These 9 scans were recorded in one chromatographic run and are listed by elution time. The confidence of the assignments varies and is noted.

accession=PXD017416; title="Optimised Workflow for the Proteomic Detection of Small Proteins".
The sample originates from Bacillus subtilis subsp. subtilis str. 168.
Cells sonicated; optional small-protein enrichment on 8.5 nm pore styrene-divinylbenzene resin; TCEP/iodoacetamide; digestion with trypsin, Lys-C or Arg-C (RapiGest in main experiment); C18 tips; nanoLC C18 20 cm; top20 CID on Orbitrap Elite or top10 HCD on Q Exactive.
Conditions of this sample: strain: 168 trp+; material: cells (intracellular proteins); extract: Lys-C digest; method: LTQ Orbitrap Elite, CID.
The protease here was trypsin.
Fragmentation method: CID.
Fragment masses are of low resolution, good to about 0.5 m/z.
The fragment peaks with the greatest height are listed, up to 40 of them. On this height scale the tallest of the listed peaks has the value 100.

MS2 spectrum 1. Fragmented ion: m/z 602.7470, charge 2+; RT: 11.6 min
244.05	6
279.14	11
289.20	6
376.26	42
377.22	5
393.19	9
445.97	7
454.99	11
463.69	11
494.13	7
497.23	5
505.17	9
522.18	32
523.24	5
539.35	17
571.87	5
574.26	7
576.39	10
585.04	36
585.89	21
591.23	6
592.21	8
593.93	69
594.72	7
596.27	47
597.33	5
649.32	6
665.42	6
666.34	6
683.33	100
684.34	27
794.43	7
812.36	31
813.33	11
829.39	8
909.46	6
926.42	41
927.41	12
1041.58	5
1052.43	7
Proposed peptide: YDNESGYSNR
Estimated confidence: 99%
Protein's organism: Bacillus subtilis; Peptide ends: one end was not made by the enzyme
Marked peaks: b2 at 279.14 | y2 at 289.20 | y3 at 376.26 | y3 isotope at 377.22 | b3 at 393.19 | y8-H2O++ at 454.99 | y8++ at 463.69 | a4 at 494.13 | b4-NH3 at 505.17 | b4 at 522.18 | b4 isotope at 523.24 | y4 at 539.35 | b5-H2O at 591.23 | b5-NH3 at 592.21 | precursor-H2O++ at 593.93 | y5 at 596.27 | y5 isotope at 597.33 | b6-NH3 at 649.32 | y6-H2O at 665.42 | y6 at 683.33 | y6 isotope at 684.34 | y7-H2O at 794.43 | y7 at 812.36 | y7 isotope at 813.33 | b7 at 829.39 | y8-NH3 at 909.46 | y8 at 926.42 | y8 isotope at 927.41 | y9 at 1041.58

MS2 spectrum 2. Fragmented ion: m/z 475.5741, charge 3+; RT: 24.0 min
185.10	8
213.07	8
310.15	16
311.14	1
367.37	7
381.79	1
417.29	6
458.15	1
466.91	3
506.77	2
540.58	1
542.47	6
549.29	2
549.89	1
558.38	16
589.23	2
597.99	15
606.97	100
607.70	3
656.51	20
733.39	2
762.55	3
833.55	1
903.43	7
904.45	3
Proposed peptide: IVEATTHFTDYK
Estimated confidence: 90%
Protein's organism: Bacillus subtilis; Peptide ends: one end was not made by the enzyme
Marked peaks: a2 at 185.10 | b2 at 213.07 | y2 at 310.15 | y9++ at 542.47 | b10++ at 558.38 | y10-H2O++ at 597.99 | y10++ at 606.97 | y11++ at 656.51

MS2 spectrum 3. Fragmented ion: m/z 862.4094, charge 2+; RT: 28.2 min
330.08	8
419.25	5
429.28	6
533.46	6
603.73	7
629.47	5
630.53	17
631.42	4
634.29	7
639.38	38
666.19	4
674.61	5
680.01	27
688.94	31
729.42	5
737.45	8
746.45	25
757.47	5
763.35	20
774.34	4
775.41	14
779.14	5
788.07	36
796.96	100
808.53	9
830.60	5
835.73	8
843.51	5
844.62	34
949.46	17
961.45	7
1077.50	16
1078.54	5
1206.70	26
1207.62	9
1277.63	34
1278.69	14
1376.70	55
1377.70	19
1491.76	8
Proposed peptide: RYVNTEGEQEAVDTL
Estimated confidence: 99%
Protein's organism: Bacillus subtilis; Peptide ends: one end was not made by the enzyme
Marked peaks: y3-H2O at 330.08 | b3 at 419.25 | y4-H2O at 429.28 | b4 at 533.46 | b10++ at 603.73 | y6-H2O at 629.47 | b11-H2O++ at 630.53 | b5 at 634.29 | b11++ at 639.38 | b12-H2O++ at 680.01 | b12++ at 688.94 | b13-H2O++ at 737.45 | b6-NH3 or b13++ at 746.45 | y7-H2O at 757.47 | b6 at 763.35 | y7 at 775.41 | b14-H2O++ at 788.07 | b14++ at 796.96 | b8 at 949.46 | y9 at 961.45 | b9 at 1077.50 | b9 isotope at 1078.54 | b10 at 1206.70 | b10 isotope at 1207.62 | b11 at 1277.63 | b11 isotope at 1278.69 | b12 at 1376.70 | b12 isotope at 1377.70 | b13 at 1491.76

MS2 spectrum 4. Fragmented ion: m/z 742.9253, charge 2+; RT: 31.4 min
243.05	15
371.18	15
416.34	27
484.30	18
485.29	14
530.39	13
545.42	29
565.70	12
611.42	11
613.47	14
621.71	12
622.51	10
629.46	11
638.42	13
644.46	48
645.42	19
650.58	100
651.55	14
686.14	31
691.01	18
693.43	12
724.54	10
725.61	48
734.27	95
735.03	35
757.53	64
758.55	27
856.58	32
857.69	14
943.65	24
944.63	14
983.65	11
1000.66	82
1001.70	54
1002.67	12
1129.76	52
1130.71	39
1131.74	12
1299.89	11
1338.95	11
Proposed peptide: NAGLEGSVIVERLK
Estimated confidence: 99%
Protein's organism: Bacillus subtilis; Peptide ends: one end was not made by the enzyme
Marked peaks: b3 at 243.05 | y3 at 416.34 | b5 at 485.29 | y4 at 545.42 | y10++ at 565.70 | b7-H2O at 611.42 | b7 at 629.46 | y5 at 644.46 | y5 isotope at 645.42 | y12++ at 650.58 | y13++ at 686.14 | precursor-H2O++ at 734.27 | y6 at 757.53 | y6 isotope at 758.55 | y7 at 856.58 | y7 isotope at 857.69 | y8 at 943.65 | y8 isotope at 944.63 | y9-NH3 at 983.65 | y9 at 1000.66 | y9 isotope at 1001.70 | y10 at 1129.76 | y10 isotope at 1130.71 | y12 at 1299.89

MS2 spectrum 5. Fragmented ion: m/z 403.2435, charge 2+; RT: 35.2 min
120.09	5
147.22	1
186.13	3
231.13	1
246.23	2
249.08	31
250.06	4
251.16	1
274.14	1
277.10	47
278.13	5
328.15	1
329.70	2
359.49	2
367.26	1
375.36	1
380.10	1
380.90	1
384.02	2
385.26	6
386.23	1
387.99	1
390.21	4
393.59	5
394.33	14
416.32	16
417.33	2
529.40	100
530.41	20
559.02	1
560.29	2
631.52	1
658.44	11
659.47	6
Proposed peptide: FEIGLVK
Estimated confidence: 99%
Protein's organism: Bacillus subtilis; Peptide ends: one end was not made by the enzyme
Marked peaks: y2 at 246.23 | a2 at 249.08 | b2 at 277.10 | y3 at 359.49 | b3 at 390.21 | precursor-H2O++ at 394.33 | y4 at 416.32 | y4 isotope at 417.33 | y5 at 529.40 | y5 isotope at 530.41 | b5 at 560.29 | y6 at 658.44

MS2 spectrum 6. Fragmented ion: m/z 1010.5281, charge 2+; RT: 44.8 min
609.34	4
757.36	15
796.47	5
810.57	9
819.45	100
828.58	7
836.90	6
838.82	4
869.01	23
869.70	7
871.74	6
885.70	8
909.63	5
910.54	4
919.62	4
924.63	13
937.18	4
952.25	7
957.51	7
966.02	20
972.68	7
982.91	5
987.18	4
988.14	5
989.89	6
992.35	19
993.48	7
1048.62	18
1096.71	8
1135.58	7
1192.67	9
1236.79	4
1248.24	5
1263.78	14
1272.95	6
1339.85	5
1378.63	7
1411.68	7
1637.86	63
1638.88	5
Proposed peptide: VAIVPGSGFGSPENVRLSYA
Estimated confidence: 90%
Protein's organism: Bacillus subtilis; Peptide ends: one end was not made by the enzyme
Marked peaks: y5 at 609.34 | b9-H2O at 810.57 | y16++ at 819.45 | b9 at 828.58 | y17++ at 869.01 | b10 at 885.70 | b19++ at 966.02 | b11 at 972.68 | y9 at 1048.62 | y10 at 1135.58 | y11 at 1192.67 | y12 at 1339.85 | y13-H2O at 1378.63 | b15 at 1411.68 | y16 at 1637.86 | y16 isotope at 1638.88

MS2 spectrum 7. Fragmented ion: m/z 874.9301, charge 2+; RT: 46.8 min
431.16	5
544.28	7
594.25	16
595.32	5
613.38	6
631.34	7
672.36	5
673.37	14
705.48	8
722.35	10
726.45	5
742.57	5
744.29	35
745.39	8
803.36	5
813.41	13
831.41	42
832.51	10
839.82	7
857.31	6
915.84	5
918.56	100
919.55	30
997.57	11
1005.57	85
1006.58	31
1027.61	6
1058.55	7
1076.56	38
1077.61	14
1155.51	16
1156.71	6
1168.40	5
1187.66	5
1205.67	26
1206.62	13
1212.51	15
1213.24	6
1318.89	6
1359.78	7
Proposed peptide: ALDMLEASPVQGFD[+57.0215]AK
Estimated confidence: 70%
Next best: something else [30%]
Marked peaks: b4 at 431.16 | b5 at 544.28 | y5 at 594.25 | y5 isotope at 595.32 | b6 at 673.37 | y6-NH3 at 705.48 | y6 at 722.35 | b7-H2O at 726.45 | b7 at 744.29 | b7 isotope at 745.39 | b8-H2O at 813.41 | b8 at 831.41 | b8 isotope at 832.51 | y8 at 918.56 | y8 isotope at 919.55 | y9 at 1005.57 | y9 isotope at 1006.58 | b10 at 1027.61 | y10-H2O at 1058.55 | y10 at 1076.56 | y10 isotope at 1077.61 | b11 at 1155.51 | b11 isotope at 1156.71 | y11-H2O at 1187.66 | y11 at 1205.67 | y11 isotope at 1206.62 | b12 at 1212.51 | b13 at 1359.78

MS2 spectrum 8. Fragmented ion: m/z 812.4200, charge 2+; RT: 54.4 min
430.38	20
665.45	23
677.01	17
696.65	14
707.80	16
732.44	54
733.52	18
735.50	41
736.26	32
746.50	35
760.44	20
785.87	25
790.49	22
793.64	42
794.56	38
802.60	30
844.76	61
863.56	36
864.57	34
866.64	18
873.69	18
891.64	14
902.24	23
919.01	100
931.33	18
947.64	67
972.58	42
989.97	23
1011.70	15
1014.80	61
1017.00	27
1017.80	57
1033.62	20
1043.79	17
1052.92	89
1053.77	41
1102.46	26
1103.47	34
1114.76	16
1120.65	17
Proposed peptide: LLEFSGLMGELQTGK picked at isotope +1
Estimated confidence: 50%
Next best: something else [50%]
Marked peaks: y7 at 732.44 | y7 isotope at 733.52 | b7 at 760.44 | precursor-H2O++ at 802.60 | y8 at 863.56 | b8 at 891.64 | y10 at 1033.62 | y11-H2O at 1102.46 | y11 at 1120.65

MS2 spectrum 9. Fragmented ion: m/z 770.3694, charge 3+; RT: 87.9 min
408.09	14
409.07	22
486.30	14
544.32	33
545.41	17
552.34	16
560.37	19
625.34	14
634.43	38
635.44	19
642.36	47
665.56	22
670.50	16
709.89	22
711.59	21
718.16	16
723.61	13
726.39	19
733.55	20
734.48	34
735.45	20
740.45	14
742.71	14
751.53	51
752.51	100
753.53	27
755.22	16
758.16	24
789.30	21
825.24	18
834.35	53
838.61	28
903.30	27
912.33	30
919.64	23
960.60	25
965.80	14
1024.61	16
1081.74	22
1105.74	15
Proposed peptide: NEEIGVGFN[+0.9840]AATGEWVNMIEK
Estimated confidence: 40%
Next best: NEEIGVGFNAATGEWVNMIEK picked at isotope +1 [40%]; something else [20%]
Marked peaks, assuming the first: b4 at 486.30 | b11++ at 552.34 | b6-NH3 at 625.34 | y5 at 634.43 | y5 isotope at 635.44 | b6 at 642.36 | y13-H2O++ at 723.61 | y6 at 733.55 | b15++ at 789.30 | y15++ at 834.35 | b16++ at 838.61 | y17++ at 912.33 | y7 at 919.64 | y9 at 1105.74